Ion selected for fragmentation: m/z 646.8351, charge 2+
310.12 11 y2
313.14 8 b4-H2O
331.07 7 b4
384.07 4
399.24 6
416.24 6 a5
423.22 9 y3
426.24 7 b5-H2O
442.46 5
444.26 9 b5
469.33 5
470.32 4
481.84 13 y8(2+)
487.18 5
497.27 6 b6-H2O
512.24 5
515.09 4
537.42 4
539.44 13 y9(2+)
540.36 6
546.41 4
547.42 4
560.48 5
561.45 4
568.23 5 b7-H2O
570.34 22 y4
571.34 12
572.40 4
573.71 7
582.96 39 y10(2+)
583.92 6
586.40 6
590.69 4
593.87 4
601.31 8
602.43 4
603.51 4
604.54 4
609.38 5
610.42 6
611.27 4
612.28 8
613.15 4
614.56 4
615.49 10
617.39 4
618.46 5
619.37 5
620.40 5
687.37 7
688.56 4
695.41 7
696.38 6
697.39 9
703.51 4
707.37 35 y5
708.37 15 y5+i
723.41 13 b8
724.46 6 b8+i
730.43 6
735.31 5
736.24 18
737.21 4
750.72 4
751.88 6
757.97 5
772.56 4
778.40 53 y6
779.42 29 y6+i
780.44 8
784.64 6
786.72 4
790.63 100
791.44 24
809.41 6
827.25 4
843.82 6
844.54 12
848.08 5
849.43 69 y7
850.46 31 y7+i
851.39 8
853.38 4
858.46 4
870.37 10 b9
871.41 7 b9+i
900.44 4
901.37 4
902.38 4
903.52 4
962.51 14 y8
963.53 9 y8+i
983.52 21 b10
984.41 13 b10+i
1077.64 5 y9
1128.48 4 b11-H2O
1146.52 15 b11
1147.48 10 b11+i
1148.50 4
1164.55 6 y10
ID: GASDLAAHFLYK, probability 99%
Modifications: none
Formula: C60H89N15O17
Bond coverage: 10 of 11
Protein match: T-complex protein 1 subunit gamma (TCDM_05217, V5BNS0)
Position in protein: 298-309
Taxon: Trypanosoma cruzi
Observed mass: 1291.656 Da

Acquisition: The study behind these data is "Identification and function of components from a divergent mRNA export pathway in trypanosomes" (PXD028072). The analysed material came from Trypanosoma cruzi Dm28c. Sample details: strain: Dm28c; genotype: wild type. Digestion enzyme: trypsin. Tandem mass spectra were obtained on LTQ Orbitrap XL ETD. The fragment scans are low resolution (about ±0.5 m/z).